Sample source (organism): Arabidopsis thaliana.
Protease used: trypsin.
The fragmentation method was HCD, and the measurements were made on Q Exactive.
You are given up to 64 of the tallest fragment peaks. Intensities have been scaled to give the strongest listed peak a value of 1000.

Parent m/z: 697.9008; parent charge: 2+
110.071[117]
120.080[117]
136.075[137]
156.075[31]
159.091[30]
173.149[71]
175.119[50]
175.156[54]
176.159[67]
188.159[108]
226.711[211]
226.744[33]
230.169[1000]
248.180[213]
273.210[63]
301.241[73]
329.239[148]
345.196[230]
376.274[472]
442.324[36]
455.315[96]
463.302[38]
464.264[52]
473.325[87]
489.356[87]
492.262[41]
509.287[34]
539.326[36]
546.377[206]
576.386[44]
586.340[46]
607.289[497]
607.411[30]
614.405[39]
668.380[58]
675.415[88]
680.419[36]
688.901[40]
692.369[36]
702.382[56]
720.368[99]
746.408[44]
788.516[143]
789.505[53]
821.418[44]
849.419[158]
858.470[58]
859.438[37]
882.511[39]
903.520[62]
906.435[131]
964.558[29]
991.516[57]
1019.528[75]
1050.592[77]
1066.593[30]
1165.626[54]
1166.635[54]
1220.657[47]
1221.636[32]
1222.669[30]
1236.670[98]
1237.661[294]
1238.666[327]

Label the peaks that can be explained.
376.274 -> y(1) +K[TMT6plex] | 489.356 -> y(2) +L | 546.377 -> y(3) +G | 675.415 -> y(4) +E | 788.516 -> y(5) +L | 903.520 -> y(6) +D | 1050.592 -> y(7) +F | 345.196 -> b(1) +[TMT6plex]-D | 492.262 -> b(2) +F | 607.289 -> b(3) +D | 720.368 -> b(4) +L | 849.419 -> b(5) +E | 906.435 -> b(6) +G | 1019.528 -> b(7) +L | 464.264 -> a(2) | 692.369 -> a(4) | 821.418 -> a(5) | 991.516 -> a(7) | 688.901 -> prec-18(2+) | 120.080 -> imm. F | 230.169 -> tag ion

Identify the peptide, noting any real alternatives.
[TMT6plex]-DFDLEGLK[TMT6plex] [0.99]

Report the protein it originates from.
Flavin mononucleotide hydrolase 1, chloroplatic (FHY1, Q84VZ1), residues 110 to 117 (other genes whose proteins hold it: 3).